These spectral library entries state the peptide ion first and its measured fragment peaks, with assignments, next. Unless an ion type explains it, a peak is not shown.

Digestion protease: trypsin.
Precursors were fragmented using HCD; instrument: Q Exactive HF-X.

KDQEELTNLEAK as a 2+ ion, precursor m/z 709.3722
1289.64[388] "y11"
1272.63[89] "b11 isotope"
1271.64[78] "b11"
1200.58[166] "b10"
1174.61[144] "y10"
1071.54[90] "b9"
1046.55[165] "y9"
958.46[153] "b8"
917.50[190] "y8"
844.42[173] "b7"
788.46[178] "y7"
743.37[107] "b6"
700.86[353] "p-NH3++"
700.37[200] "p-H2O++"
675.38[192] "y6"
574.32[134] "y5"
460.28[90] "y4"
347.20[160] "y3"
329.19[139] "y3-H2O"
244.13[192] "b2"
226.12[149] "b2-H2O"
218.15[710] "y2"
200.14[113] "y2-H2O"
147.11[636] "y1"
130.09[249] "y1-NH3"
129.10[1000] "y1-H2O"
102.06[120] "E immonium"
101.11[94] "a1"
ID confidence: high, 99%

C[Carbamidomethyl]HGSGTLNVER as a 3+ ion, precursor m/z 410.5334
827.36[63] "b8"
695.30[85] "b7-H2O"
630.37[130] "y5"
613.34[127] "y5-NH3"
600.23[404] "b6"
582.22[558] "b6-H2O"
572.23[81] "a6"
517.28[1000] "y4"
500.25[408] "y4-NH3"
499.18[136] "b5"
403.24[464] "y3"
304.17[356] "y2"
298.10[382] "b2"
291.61[99] "b6-H2O++"
228.14[79] "int(LN)"
175.12[315] "y1"
158.09[86] "y1-NH3"
110.07[205] "H immonium"
102.06[60] "E immonium"
ID confidence: high, 99%

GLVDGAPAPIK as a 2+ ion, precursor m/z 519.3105
867.50[211] "y9"
768.43[1000] "y8"
751.41[46] "y8-NH3"
653.41[127] "y7"
596.39[68] "y6"
525.35[322] "y5"
357.25[298] "y3"
297.16[79] "int(GAPA)"
270.19[56] "b3"
244.10[46] "int(DGA)"
171.11[424] "b2"
147.11[177] "y1"
143.12[529] "a2"
130.09[117] "y1-NH3"
129.10[428] "y1-H2O"
ID confidence: high, 99%